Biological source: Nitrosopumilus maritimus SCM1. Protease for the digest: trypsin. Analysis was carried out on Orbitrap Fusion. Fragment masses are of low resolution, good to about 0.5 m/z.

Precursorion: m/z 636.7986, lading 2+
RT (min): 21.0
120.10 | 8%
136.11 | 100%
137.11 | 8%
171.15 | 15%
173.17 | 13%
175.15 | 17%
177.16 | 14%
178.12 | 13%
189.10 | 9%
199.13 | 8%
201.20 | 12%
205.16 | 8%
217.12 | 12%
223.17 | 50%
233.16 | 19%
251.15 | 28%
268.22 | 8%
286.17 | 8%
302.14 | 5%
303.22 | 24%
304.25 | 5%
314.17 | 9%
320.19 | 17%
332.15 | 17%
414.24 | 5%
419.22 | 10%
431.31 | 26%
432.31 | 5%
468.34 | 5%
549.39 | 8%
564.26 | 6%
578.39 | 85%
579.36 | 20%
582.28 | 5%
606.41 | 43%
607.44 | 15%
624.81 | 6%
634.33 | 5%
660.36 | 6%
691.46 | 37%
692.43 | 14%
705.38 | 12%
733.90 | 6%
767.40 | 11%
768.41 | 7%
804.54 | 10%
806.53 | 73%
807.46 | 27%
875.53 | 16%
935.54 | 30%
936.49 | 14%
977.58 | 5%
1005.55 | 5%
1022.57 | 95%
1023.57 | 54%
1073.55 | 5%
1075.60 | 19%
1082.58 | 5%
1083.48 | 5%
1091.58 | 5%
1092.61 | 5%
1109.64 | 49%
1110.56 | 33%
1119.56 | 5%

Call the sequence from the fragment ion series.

Precursor (2+) at m/z 636.7986: neutral mass 1271.583 Da.

Here is the y series, read from the C-terminus and starting from water plus a proton (19.018):
y1 175.15: +156.13 = R
y? 303.22: +128.07 = a gap that may be K/Q, or A + G (this step gives no order)
y? 431.31: +128.09 = K/Q
y? 578.39: +147.08 = F
y? 691.46: +113.07 = L/I
y? 806.53: +115.07 = D
y? 935.54: +129.01 = E
y? 1022.57: +87.03 = S
y? 1109.64: +87.07 = S
End of the y ladder to MH+: 162.95 = Y

b series from the N-terminal end, starting value H+ (1.007):
b2 251.15: +250.14 = a gap that may be H + L/I, or S + Y (this step gives no order)
b? 582.28: +331.13 = a gap (residues unknown)

Putting the steps together: YSSEDLF(K/Q){128.07}R. This is not a full sequence. I and L are not distinguished.

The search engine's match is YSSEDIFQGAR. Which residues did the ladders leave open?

- GA: calculated 128.059, observed 128.07
Whole peptide: calculated 1271.578 Da, measured 1271.583.

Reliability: confident
Fragment matches: 175.15 [y1], 303.22 [y3], 431.31 [y4], 578.39 [y5], 691.46 [y6], 806.53 [y7], 935.54 [y8], 468.34 [y8(2+)], 1022.57 [y9], 1109.64 [y10], 251.15 [b2], 582.28 [b5], 286.17 [y3-NH3], 414.24 [y4-NH3], 1005.55 [y9-NH3], 1091.58 [y10-H2O], 1092.61 [y10-NH3], 233.16 [b2-H2O], 320.19 [b3-H2O], 564.26 [b5-H2O], 223.17 [a2], 120.10 [immonium F], 432.31 [y4 13C], 579.36 [y5 13C], 692.43 [y6 13C], 807.46 [y7 13C], 936.49 [y8 13C], 1023.57 [y9 13C], 1110.56 [y10 13C]